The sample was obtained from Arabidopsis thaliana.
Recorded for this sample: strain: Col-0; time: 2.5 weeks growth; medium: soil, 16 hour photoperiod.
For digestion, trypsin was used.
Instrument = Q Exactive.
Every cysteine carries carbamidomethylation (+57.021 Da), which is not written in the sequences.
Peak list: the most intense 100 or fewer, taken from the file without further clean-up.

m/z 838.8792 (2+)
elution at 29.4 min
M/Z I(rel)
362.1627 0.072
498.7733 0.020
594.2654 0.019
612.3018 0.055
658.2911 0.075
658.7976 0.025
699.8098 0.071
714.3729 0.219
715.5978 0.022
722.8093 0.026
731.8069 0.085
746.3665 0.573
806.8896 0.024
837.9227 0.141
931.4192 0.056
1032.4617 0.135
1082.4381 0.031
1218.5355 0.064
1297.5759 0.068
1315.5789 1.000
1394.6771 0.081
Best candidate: TIM[Oxidation]PGETGFDSYGASK (prob. 90%)
Modified residues: oxidation on M3
Theoretical neutral mass: 1675.7400 Da
Error: +2.3 ppm
Cleavages seen: 6 of 15
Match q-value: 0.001
Neutral mass: 1675.744 Da
Peptide ends: one end was not made by the enzyme
Order taken from the database: T1-I2, G5-E6, G8-D10, S11-K16
Peak assignments:
y6: 612.3018
y9: 931.4192
y10: 1032.4617
y12: 1218.5355
y13: 1315.5789
y13++: 658.2911
y14++: 731.8069
y13-H2O: 1297.5759
y14-CH4SO++: 699.8098
y14-H2O++: 722.8093
y13++ isotope: 658.7976